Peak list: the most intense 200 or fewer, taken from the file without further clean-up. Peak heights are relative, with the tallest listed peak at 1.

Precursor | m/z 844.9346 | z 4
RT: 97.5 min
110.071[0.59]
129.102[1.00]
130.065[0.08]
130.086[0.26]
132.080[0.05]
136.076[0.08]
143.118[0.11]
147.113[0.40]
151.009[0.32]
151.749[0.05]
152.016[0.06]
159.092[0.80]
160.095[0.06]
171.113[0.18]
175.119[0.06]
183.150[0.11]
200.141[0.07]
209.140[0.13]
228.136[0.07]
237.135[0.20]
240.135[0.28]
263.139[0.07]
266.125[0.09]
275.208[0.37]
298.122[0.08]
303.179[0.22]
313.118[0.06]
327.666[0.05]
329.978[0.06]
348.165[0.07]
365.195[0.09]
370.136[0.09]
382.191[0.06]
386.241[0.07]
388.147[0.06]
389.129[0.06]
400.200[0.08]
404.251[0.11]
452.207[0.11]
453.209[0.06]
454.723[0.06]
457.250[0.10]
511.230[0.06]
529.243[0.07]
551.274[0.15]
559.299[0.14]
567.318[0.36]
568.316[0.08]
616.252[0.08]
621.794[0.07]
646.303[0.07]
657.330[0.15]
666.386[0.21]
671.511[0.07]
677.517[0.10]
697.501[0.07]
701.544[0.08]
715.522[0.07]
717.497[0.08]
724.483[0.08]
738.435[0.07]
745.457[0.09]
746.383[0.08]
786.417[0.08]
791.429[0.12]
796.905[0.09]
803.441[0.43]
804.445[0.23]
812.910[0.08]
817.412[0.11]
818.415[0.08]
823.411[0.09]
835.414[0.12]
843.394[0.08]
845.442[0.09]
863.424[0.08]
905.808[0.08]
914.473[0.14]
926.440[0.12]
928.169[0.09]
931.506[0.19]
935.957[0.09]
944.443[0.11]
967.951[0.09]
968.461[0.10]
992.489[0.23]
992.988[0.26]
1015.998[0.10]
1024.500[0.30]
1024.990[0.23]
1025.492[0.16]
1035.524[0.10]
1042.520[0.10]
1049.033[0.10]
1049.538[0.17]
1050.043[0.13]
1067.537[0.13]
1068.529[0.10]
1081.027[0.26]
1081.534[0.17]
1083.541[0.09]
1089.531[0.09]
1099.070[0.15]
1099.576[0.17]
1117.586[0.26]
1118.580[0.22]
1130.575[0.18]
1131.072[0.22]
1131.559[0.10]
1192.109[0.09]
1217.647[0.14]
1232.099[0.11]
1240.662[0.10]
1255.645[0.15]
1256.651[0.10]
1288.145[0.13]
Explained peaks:
m/z 110.07: Imm-H
m/z 129.10: y(1)-H2O
m/z 130.09: y(1)-NH3
m/z 136.08: Imm-Y
m/z 143.12: a(2)
m/z 147.11: y(1)
m/z 159.09: Imm-W
m/z 160.10: Imm-W iso1
m/z 171.11: b(2)
m/z 200.14: a(3)
m/z 209.14: HV-CO internal
m/z 228.14: b(3)
m/z 237.14: HV internal
m/z 263.14: VY internal
m/z 266.13: QH internal
m/z 275.21: y(2)
m/z 365.20: QHV internal
m/z 386.24: y(3)-H2O
m/z 389.13: GSED internal
m/z 400.20: HVY internal
m/z 404.25: y(3)
m/z 452.21: WQH internal
m/z 453.21: WQH internal iso1
m/z 457.25: y(7)-H2O++
m/z 529.24: HVYE internal
m/z 551.27: VWQH internal
m/z 559.30: y(8)++
m/z 567.32: y(4)
m/z 568.32: y(4) iso1
m/z 616.25: b(7)
m/z 666.39: y(5)
m/z 786.42: y(6)-NH3
m/z 803.44: y(6)
m/z 804.45: y(6) iso1
m/z 914.47: y(7)-NH3
m/z 926.44: b(10)-H2O
m/z 931.51: y(7)
m/z 944.44: b(10)
m/z 1016.00: b(19)-NH3++
m/z 1024.50: b(19)++
m/z 1081.03: b(20)++
m/z 1081.53: b(20)++ iso1
m/z 1117.59: y(8)
m/z 1118.58: y(8) iso1
m/z 1130.58: b(21)++
m/z 1131.07: b(21)++ iso1
Suggested sequence: LGGGSEDAKEIM[Oxidation]QHRFFAGIVWQHVYEKK (0.99)
Monoisotopic mass: 3375.6823 Da
Mass error: +8.0 ppm
Explained intensity: 55%
Bonds covered: 14 of 28
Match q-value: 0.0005
Protein's organism: Homo sapiens
Precursor neutral mass: 3375.709 Da

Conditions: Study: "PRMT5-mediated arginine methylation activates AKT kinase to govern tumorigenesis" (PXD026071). The sample originates from Homo sapiens. The sample: strain: HEK293T; material: cells; genotype: HA-AKT1 overexpression; time: 48 h post transfection; extract: HA immunoprecipitation, AKT1 gel band. The sample was digested using trypsin. For these measurements the instrument was Orbitrap Fusion Lumos and fragmentation was done by HCD.